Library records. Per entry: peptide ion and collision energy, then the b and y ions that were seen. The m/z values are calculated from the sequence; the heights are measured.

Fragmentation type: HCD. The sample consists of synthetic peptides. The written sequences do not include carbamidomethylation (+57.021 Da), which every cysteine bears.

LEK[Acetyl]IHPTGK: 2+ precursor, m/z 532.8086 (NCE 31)
147.113 13 y1+
204.134 17 y2+
243.134 27 b2+
305.182 14 y3+
402.235 100 y4+
411.745 37 y7++
413.239 62 b3+
476.267 27 y8++
526.324 12 b4+
539.294 40 y5+
652.378 36 y6+
663.382 27 b5+
760.435 1 b6+
822.483 74 y7+
861.483 4 b7+
918.504 5 b8+
951.526 30 y8+

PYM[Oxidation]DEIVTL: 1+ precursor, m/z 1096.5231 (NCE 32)
233.150 1 y2+
261.123 28 b2+
408.159 45 b3+
523.186 56 b4+
652.228 100 b5+
765.312 32 b6+
864.381 6 b7+
965.428 1 b8+

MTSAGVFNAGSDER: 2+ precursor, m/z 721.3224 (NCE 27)
175.119 3 y1+
233.095 18 b2+
304.162 21 y2+
320.127 5 b3+
391.165 4 b4+
419.188 3 y3+
448.186 9 b5+
497.733 2 y9++
506.221 4 y4+
526.244 1 y10++
547.254 7 b6+
561.762 3 y11++
563.242 23 y5+
605.278 10 y12++
634.279 18 y6+
655.802 4 y13++
694.323 2 b7+
748.322 35 y7+
808.366 1 b8+
879.403 3 b9+
895.390 100 y8+
994.459 19 y9+
1051.480 58 y10+
1122.517 18 y11+
1138.483 1 b12+
1209.549 36 y12+
1310.597 4 y13+

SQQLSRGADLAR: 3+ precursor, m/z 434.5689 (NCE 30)
175.119 7 y1+
216.098 14 b2+
246.156 2 y2+
344.156 2 b3+
359.240 13 y3+
379.717 3 y7++
414.720 1 b8++
423.233 20 y8++
474.267 4 y4+
479.775 35 y9++
543.804 100 y10++
545.304 1 y5+
602.326 6 y6+
607.834 5 y11++
828.432 3 b8+

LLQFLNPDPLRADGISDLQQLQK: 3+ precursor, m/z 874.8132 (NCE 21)
147.113 4 y1+
227.175 12 b2+
275.171 2 y2+
355.234 25 b3+
502.302 16 b4+
516.314 2 y4+
615.386 21 b5+
644.373 2 y5+
654.377 4 b11++
729.429 27 b6+
736.397 2 y13++
747.409 4 b13++
757.457 4 y6+
775.920 4 b14++
832.462 9 b15++
841.465 21 y15++
872.484 4 y7+
875.978 2 b16++
898.979 5 y16++
933.491 2 b17++
941.509 4 b8+
947.505 100 y17++
959.516 12 y8+
1004.527 59 y18++
1061.069 23 y19++
1129.621 4 y10+
1134.603 30 y20++
1198.632 14 y21++
1238.663 2 b22++

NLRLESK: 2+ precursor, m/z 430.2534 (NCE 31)
147.113 28 y1+
228.134 5 b2+
234.145 76 y2+
313.685 1 b5++
363.187 2 y3+
373.232 7 y6++
384.235 16 b3+
476.271 6 y4+
497.319 9 b4+
626.362 100 b5+
632.373 18 y5+
713.394 29 b6+
745.457 7 y6+

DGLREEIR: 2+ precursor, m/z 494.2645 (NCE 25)
175.119 4 y1+
288.203 27 y2+
417.246 1 y3+
436.751 100 y7++
546.288 2 y4+
571.283 1 b5+
700.326 21 b6+
813.410 4 b7+

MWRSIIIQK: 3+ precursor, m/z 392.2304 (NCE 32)
147.113 100 y1+
237.618 3 b3++
251.173 3 y4++
275.171 60 y2+
281.134 9 b4++
318.127 6 b2+
388.255 63 y3+
429.282 21 y7++
474.228 19 b3+
501.340 39 y4+
522.322 85 y8++
561.260 46 b4+
674.344 61 b5+
701.456 6 y6+
787.428 39 b6+
900.512 4 b7+

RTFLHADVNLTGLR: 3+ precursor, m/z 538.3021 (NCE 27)
175.119 5 y1+
328.187 67 b5++
345.224 10 y3+
363.706 24 b6++
405.224 4 b3+
421.219 100 b7++
446.272 31 y4+
470.754 26 b8++
518.309 53 b4+
527.775 45 b9++
548.299 11 y10++
559.356 22 y5+
584.317 14 b10++
604.841 1 y11++
634.841 2 b11++
655.367 14 b5+
663.352 3 b12++
673.399 49 y6+
726.405 2 b6+
728.899 1 y13++
772.468 21 y7+
841.432 5 b7+
887.495 35 y8+
940.500 3 b8+
958.532 29 y9+
1054.543 1 b9+

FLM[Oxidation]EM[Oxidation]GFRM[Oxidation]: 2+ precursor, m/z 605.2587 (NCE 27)
166.053 20 y1+
261.160 49 b2+
322.154 25 y2+
401.665 2 y6++
408.195 32 b3+
469.223 10 y3+
475.182 99 y7++
522.736 13 b8++
526.244 56 y4+
531.724 53 y8++
537.238 12 b4+
673.280 42 y5+
684.273 8 b5+
741.295 3 b6+
802.322 82 y6+
888.363 3 b7+
949.358 100 y7+
1044.464 7 b8+
1062.442 8 y8+

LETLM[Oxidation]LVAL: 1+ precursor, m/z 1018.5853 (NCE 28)
243.134 10 b2+
344.182 26 b3+
457.266 35 b4+
562.327 12 y5+
604.301 100 b5+
717.385 98 b6+
816.454 64 b7+
887.491 26 b8+

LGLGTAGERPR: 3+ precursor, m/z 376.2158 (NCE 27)
171.113 7 b2+
175.119 1 y1+
214.640 1 y3++
272.172 3 y2+
343.191 2 y6++
393.714 4 y7++
422.225 38 y8++
428.273 2 y3+
478.767 31 y9++
507.278 100 y10++
614.337 2 y5+
685.374 2 y6+
843.443 2 y8+

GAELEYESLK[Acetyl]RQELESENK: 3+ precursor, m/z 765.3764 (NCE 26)
129.066 20 b2+
147.113 3 y1+
258.108 34 b3+
261.156 8 y2+
371.193 8 b4+
477.230 7 y4+
500.235 5 b5+
566.783 9 y9++
606.273 4 y5+
651.836 10 y10++
663.298 1 b6+
708.378 10 y11++
719.357 6 y6+
751.894 30 y12++
816.415 40 y13++
848.400 6 y7+
897.947 99 y14++
962.468 100 y15++
976.458 3 y8+
1019.010 56 y16++
1083.532 18 y17++
1318.664 3 b11+